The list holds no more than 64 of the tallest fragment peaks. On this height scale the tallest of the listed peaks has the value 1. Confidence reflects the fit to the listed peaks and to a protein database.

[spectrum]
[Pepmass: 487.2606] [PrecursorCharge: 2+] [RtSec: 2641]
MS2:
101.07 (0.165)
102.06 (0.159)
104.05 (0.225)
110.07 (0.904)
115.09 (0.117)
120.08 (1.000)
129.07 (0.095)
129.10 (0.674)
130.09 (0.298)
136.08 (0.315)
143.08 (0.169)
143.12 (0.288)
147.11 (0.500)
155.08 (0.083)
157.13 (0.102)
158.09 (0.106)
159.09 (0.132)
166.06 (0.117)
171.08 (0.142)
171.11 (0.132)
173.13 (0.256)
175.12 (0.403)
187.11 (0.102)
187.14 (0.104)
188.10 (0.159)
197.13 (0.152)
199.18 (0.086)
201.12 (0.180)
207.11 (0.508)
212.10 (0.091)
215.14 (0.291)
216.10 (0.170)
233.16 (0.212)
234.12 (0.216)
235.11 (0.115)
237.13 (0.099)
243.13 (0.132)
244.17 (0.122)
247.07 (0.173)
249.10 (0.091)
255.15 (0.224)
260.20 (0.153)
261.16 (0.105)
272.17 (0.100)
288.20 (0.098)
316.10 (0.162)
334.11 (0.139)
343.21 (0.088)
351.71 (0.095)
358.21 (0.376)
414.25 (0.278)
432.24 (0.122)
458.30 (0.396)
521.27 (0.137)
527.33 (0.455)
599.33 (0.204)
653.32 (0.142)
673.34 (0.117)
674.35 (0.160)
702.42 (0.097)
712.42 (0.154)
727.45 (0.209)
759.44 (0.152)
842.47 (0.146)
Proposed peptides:
* MDSILAAPR (high)
Modifications: none
Formula: C41H72N12O13S
Calculated mass: 972.5063 Da
Explained intensity: 20%
Backbone bonds with an ion: 8 of 8
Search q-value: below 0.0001
Protein match: Nuclear pore membrane glycoprotein 210 (Gp210, A1Z6H7)
Position in protein: 1276-1284
Precursor neutral mass: 972.507 Da
Residues whose order the peaks leave open: none
Marked peaks: {"imm(M)": 104.05, "y1-NH3": 158.09, "y1": 175.12, "b2": 247.07, "y2-NH3": 255.15, "y2": 272.17, "b3-H2O": 316.10, "b3": 334.11, "y3": 343.21, "y4": 414.25, "y5": 527.33, "y7": 727.45, "y8": 842.47}

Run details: Origin (species): Drosophila melanogaster. The digesting enzyme was trypsin. The measurements used Q Exactive as the mass spectrometer and HCD for fragmentation.